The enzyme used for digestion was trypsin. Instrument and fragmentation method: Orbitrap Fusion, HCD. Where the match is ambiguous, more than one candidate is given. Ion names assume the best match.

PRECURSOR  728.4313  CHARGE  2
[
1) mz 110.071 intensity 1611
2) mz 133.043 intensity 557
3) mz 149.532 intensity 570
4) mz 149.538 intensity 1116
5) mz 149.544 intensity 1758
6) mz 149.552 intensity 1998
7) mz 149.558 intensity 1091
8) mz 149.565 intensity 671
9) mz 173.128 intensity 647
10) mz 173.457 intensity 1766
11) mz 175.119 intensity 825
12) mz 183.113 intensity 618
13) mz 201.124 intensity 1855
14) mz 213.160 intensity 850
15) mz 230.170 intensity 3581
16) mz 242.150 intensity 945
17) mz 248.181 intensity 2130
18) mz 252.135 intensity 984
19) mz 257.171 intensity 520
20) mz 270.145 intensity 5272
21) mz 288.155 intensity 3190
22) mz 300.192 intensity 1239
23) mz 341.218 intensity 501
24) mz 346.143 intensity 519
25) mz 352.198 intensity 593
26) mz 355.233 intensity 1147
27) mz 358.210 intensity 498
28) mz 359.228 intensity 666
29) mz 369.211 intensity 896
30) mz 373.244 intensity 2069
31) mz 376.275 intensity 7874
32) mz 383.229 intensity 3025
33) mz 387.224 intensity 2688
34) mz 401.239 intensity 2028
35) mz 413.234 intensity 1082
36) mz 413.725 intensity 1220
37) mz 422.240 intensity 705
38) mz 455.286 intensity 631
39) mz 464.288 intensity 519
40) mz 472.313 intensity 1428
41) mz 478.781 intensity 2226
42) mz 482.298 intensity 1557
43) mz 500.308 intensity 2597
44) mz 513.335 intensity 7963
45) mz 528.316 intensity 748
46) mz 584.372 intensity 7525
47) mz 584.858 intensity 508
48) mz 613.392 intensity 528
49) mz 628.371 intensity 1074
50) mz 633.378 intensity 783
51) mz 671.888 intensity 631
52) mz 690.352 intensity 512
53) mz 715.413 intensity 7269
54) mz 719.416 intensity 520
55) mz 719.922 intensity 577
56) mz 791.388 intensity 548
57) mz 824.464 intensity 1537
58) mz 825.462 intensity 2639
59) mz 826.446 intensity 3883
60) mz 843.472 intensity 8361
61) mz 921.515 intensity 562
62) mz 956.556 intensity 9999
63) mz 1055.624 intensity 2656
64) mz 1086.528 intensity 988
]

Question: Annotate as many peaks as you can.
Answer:
110.071 imm. H
173.128 a2
183.113 b2-18
201.124 b2
213.160 LV internal
230.170 cleaved tag
242.150 IQ internal
270.145 b3-18
288.155 b3
300.192 SLV internal
341.218 VIQ internal
373.244 a4
376.275 y1
383.229 b4-18
387.224 SSLV internal
401.239 b4
413.725 y5-17^2+
422.240 y5^2+
472.313 a5
478.781 y6^2+
482.298 b5-18
500.308 b5
513.335 y2
528.316 y7^2+
584.372 y3
584.858 y8^2+
613.392 b6
628.371 y9^2+
671.888 y10^2+
715.413 y4
719.922 precursor-17^2+
826.446 y5-17
843.472 y5
956.556 y6
1055.624 y7

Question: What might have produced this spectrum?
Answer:
- LSSLVIQMAHK(tmt) (prob. 99%)

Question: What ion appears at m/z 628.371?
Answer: The peak at m/z 628.371 is the ion y9^2+, which here means the last 9 residues (SLVIQMAHK), charge 2+.